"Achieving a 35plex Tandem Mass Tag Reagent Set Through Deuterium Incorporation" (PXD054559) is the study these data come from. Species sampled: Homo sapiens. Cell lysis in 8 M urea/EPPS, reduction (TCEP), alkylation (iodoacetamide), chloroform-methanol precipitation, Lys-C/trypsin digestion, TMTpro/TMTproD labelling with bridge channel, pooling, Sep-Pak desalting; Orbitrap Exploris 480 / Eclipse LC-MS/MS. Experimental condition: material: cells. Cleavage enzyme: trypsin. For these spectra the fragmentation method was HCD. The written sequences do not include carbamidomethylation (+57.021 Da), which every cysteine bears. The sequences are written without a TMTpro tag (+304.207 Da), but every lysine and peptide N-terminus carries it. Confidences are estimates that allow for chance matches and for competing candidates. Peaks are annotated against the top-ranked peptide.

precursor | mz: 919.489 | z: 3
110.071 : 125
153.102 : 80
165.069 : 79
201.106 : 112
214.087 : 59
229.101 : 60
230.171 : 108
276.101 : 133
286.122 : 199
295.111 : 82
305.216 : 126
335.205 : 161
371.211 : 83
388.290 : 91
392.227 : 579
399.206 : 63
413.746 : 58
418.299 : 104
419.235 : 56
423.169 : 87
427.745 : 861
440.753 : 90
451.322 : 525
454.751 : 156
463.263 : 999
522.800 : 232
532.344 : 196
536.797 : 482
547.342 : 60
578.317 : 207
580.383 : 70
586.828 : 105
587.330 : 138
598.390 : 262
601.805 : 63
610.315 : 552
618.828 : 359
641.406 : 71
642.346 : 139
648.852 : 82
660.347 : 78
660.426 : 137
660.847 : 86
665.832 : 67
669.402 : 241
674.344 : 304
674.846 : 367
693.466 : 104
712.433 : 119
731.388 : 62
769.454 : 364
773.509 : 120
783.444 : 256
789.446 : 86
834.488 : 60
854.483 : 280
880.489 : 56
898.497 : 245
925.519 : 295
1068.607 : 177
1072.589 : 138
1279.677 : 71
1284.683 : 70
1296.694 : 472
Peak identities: imm H (110.07), int. PM-CO (201.11), int. PM (229.10), int. M[+15.9949]Q (276.10), int. PMG (286.12), int. FM[+15.9949] (295.11), tag ion (305.22), b_3^2 (335.21), b_4^2 (392.23), int. IPMG (399.21), b_1 (418.30), b_5-NH3^2 (419.24), int. FM[+15.9949]Q (423.17), b_5^2 (427.75), y_1 (451.32), b_6-NH3^2 (454.75), b_6^2 (463.26), b_2 (532.34), b_7^2 (536.80), y_2-H2O (580.38), y_2 (598.39), b_8-NH3^2 (601.81), b_8^2 (610.32), a_3 (641.41), y_9^2 (648.85), b_9-NH3^2 (665.83), b_3 (669.40), b_9^2 (674.34), b_9^2 isotope (674.85), y_3 (712.43), y_4 (769.45), b_4 (783.44), b_5 (854.48), y_5-H2O (880.49), y_5 (898.50), b_6 (925.52), y_7 (1068.61), b_7 (1072.59), y_9-NH3 (1279.68), y_9 (1296.69)
Leading candidate: LNHNAAFM[+15.9949]QIPMGLEGNFK
Reliability: secure
Alternative assignments: none in contention
Modified residues: oxidation on M8 | Molecular formula: C111[13C]14H196N28[15N]4O33S2 | Monoisotopic mass: 2755.4435 Da | Share of listed intensity explained: 78% | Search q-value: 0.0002 | From protein: Elongation factor G, mitochondrial (GFM1, Q96RP9) | Position in protein: 194-212 | Order not shown by the fragments: P11-M12, G13-L14